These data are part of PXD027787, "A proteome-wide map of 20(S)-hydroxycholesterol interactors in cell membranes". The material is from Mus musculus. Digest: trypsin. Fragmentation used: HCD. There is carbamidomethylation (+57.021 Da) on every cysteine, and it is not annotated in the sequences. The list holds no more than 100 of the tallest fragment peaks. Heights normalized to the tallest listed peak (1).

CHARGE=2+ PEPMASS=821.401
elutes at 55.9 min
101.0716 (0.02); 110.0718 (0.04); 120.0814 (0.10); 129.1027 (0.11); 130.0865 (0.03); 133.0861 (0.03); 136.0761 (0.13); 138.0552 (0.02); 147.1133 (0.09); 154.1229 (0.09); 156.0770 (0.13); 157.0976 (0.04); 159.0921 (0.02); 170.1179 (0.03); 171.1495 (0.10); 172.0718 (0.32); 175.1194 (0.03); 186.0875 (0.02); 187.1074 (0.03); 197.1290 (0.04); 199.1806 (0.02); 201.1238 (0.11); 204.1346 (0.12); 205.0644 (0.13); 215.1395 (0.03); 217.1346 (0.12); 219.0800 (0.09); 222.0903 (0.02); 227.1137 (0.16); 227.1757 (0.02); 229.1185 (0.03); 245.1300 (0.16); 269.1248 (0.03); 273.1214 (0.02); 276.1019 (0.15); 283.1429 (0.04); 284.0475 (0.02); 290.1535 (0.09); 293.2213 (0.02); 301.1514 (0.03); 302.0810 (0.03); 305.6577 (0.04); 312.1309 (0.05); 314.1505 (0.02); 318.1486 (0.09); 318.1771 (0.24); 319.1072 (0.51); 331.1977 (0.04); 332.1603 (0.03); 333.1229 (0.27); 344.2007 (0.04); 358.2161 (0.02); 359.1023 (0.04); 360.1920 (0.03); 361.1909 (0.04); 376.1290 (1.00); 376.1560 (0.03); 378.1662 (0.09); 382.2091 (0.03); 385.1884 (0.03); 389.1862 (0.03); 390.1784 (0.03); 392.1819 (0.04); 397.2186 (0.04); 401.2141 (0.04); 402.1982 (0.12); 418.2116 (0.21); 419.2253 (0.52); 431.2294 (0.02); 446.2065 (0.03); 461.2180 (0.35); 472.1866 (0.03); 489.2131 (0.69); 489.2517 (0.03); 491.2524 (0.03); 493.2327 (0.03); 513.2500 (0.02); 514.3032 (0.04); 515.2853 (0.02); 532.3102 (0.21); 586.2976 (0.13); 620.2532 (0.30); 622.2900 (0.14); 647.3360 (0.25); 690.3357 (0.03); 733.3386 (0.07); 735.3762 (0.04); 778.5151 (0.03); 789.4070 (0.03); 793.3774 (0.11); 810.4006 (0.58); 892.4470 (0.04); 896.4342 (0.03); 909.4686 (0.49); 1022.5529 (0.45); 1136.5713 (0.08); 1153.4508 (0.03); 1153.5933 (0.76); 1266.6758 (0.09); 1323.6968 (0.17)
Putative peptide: [Carbamyl]-GAM[Oxidation]GIMLVYDITNGK [good]
Mods: carbamylation on the N-terminus and oxidation on M3 | Monoisotopic mass: 1640.7902 Da | Matched intensity: 77% | Cleavages seen: 13 of 14 | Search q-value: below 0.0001 | Species: Mus musculus | Observed mass: 1640.787 Da
Fragment annotation: {"129.10": "y1-H2O", "130.09": "y1-NH3", "136.08": "imm. Y", "147.11": "y1", "172.07": "b2", "187.11": "y2-NH3", "197.13": "int(IT-H2O)", "201.12": "int(DI-CO)", "204.13": "y2", "205.06": "int(M[Oxidation]G)", "215.14": "int(IT)", "219.08": "int(AM[Oxidation])", "229.12": "int(DI)", "245.13": "int(IM)", "273.12": "int(TNG)", "276.10": "int(AM[Oxidation]G)", "301.15": "y3-NH3", "312.13": "b4-CH4SO", "318.15": "int(M[Oxidation]GI)", "318.18": "y3", "319.11": "b3", "344.20": "int(MLV)", "358.22": "int(IML)", "376.13": "b4", "378.17": "int(VYD)", "389.19": "int(AM[Oxidation]GI)", "392.18": "int(YDI)", "401.21": "y4-H2O", "402.20": "y4-NH3", "419.23": "y4", "461.22": "a5", "489.21": "b5", "491.25": "int(LVYD)", "493.23": "int(YDIT)", "514.30": "y5-H2O", "515.29": "y5-NH3", "532.31": "y5", "620.25": "b6", "647.34": "y6", "733.34": "b7", "789.41": "precursor-CH4SO^2", "793.38": "y7-NH3", "810.40": "y7", "892.45": "y8-NH3", "909.47": "y8", "1022.55": "y9", "1136.57": "y10-NH3", "1153.59": "y10", "1266.68": "y11", "1323.70": "y12"}